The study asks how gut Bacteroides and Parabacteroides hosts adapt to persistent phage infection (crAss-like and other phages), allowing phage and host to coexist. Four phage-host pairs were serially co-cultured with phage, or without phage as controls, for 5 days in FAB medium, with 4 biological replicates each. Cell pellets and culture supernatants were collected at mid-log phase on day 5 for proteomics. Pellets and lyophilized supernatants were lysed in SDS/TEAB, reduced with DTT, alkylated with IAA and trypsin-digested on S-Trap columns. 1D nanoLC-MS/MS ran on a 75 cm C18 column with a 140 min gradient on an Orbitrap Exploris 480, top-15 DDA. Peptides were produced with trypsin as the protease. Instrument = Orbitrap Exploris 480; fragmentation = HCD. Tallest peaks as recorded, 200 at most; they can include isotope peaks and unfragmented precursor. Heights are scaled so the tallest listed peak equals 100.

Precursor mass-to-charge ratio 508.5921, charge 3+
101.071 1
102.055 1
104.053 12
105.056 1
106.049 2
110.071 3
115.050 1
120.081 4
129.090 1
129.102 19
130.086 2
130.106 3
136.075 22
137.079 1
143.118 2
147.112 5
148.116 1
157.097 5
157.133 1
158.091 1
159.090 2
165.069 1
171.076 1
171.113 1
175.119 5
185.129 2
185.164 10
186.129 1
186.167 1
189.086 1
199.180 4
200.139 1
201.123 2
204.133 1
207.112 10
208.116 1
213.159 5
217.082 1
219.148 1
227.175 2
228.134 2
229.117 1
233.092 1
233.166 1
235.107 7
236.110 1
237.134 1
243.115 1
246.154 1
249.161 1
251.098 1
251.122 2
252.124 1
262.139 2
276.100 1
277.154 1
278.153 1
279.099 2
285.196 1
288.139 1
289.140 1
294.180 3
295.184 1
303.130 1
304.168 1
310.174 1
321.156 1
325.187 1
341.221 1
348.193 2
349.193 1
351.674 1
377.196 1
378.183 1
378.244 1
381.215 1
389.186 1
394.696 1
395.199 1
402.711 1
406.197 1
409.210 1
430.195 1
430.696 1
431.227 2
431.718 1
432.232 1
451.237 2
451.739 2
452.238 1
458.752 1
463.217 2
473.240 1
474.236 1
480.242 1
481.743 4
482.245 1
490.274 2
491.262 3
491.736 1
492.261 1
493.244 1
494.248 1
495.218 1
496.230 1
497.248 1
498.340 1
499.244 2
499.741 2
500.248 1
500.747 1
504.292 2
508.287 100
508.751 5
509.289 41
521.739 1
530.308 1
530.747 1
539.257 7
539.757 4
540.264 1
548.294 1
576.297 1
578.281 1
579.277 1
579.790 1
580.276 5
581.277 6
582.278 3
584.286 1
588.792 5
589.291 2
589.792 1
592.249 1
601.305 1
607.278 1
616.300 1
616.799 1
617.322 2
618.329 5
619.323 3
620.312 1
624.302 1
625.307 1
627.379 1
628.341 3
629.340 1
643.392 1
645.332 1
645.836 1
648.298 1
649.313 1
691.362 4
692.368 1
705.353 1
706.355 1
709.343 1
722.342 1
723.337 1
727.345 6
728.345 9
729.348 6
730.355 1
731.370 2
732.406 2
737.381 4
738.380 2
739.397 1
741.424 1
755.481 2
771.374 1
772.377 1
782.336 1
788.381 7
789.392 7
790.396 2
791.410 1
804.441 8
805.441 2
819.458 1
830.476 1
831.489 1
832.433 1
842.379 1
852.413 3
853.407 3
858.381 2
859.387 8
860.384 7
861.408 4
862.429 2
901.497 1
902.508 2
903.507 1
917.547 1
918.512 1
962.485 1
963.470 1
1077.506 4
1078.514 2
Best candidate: AYLVN(deam)TGWNGSGKR, fairly high; or AYLVNTGWN(deam)GSGKR, very low
Monoisotopic mass: 1522.7528 Da
Mass error: +1.1 ppm
Explained intensity: 18%
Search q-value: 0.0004
Measured neutral mass: 1522.754 Da
Order not shown by the fragments: A1-Y2, T6-G7, S11-K13
Identified fragments, assuming the first:
- Y immonium, 136.075
- Y immonium iso1, 137.079
- y1-NH3, 158.091
- W immonium, 159.090
- y1, 175.119
- a2, 207.112
- a2 iso1, 208.116
- b2, 235.107
- b2 iso1, 236.110
- b3, 348.193
- b3 iso1, 349.193
- y7++, 402.711
- y9++, 481.743
- y9++ iso1, 482.245
- y5, 504.292
- y10-NH3++, 530.747
- y10++, 539.257
- y10++ iso1, 539.757
- y10++ iso2, 540.264
- y11-H2O++, 579.790
- y11-NH3++, 580.276
- y11++, 588.792
- y11++ iso1, 589.291
- y11++ iso2, 589.792
- y6-NH3, 601.305
- y6, 618.329
- y12++, 645.332
- y12++ iso1, 645.836
- y9, 962.485
- b10, 1077.506
- b10 iso1, 1078.514